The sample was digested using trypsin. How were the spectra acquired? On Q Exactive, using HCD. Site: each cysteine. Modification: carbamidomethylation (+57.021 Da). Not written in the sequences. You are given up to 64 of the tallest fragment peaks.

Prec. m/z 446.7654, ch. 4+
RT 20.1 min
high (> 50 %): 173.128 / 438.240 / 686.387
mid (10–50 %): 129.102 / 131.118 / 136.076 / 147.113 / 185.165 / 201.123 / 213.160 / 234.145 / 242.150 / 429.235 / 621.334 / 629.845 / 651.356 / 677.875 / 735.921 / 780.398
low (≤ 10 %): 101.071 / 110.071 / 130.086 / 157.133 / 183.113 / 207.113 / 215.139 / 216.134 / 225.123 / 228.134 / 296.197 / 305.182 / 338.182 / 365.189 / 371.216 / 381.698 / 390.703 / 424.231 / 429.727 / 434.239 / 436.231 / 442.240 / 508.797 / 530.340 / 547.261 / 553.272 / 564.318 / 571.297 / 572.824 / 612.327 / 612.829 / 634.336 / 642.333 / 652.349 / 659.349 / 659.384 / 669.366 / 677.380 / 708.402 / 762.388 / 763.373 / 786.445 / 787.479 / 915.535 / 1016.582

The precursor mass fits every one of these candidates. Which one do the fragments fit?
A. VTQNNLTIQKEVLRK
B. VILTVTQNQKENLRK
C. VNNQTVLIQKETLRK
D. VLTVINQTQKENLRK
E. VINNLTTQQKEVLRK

D
Matched b and y ions: 2 for A, 8 for B, 2 for C, 13 for D and 3 for E.

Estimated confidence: 99%
Fragment assignments: y1 (147.113); y4 (530.340); y5 (659.384); y6 (787.479); y7 (915.535); y8 (1016.582); y8++ (508.797); y9++ (572.824); y10++ (629.845); y11++ (686.387); y12++ (735.921); y13++ (786.445); b2 (213.160); y1-H2O (129.102); y1-NH3 (130.086); y10-NH3++ (621.334); y11-H2O++ (677.380); y11-NH3++ (677.875); b3-H2O (296.197); a2 (185.165); imm. Q (101.071)